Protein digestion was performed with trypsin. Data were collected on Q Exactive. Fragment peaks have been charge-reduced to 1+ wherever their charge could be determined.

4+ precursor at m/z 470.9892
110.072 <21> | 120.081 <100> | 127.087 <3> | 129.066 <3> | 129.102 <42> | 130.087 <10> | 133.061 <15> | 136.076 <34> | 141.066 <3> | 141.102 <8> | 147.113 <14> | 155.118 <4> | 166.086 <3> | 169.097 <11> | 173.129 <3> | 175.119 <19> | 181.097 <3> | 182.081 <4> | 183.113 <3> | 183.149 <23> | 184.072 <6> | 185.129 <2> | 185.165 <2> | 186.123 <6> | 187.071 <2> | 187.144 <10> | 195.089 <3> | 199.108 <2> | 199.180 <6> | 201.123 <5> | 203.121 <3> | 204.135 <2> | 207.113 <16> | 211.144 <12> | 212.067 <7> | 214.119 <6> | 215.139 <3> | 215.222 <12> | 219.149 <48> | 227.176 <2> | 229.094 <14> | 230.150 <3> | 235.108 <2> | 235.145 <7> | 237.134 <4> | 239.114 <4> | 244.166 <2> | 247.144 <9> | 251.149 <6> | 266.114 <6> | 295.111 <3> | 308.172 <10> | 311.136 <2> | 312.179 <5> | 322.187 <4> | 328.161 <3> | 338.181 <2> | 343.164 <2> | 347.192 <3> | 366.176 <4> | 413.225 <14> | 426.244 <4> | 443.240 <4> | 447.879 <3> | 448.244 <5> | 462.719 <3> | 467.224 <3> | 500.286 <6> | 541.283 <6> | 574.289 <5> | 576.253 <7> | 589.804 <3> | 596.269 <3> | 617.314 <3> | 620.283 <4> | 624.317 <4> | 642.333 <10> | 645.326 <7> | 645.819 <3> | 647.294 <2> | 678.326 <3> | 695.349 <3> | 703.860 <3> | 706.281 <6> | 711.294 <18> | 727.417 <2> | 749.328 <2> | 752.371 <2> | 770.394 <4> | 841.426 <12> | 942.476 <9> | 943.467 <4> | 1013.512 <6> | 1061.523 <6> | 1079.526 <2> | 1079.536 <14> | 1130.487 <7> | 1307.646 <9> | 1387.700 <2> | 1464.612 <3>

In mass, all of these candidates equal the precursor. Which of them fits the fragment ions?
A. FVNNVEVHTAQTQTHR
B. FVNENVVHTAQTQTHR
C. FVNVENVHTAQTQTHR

The answer is FVNNVEVHTAQTQTHR, option A.

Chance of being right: 0.99
Fragment assignments: 175.119 (y(1)), 312.179 (y(2)), 413.225 (y(3)), 207.113 (y(3)²⁺), 541.283 (y(4)), 181.097 (y(4)³⁺), 642.333 (y(5)), 770.394 (y(6)), 841.426 (y(7)), 942.476 (y(8)), 1079.536 (y(9)), 589.804 (y(10)²⁺), 1307.646 (y(11)), 703.860 (y(12)²⁺), 247.144 (b(2)), 624.317 (y(5)-H2O), 752.371 (y(6)-H2O), 1061.523 (y(9)-H2O), 645.326 (y(11)-H2O²⁺), 645.819 (y(11)-NH3²⁺), 695.349 (y(12)-NH3²⁺), 219.149 (a(2)), 186.123 (internal VN-CO), 214.119 (internal VN), 229.094 (internal NN), 237.134 (internal VH), 239.114 (internal HT), 328.161 (internal VNN), 338.181 (internal VHT), 366.176 (internal EVH), 467.224 (internal EVHT), 110.072 (immonium H), 120.081 (immonium F)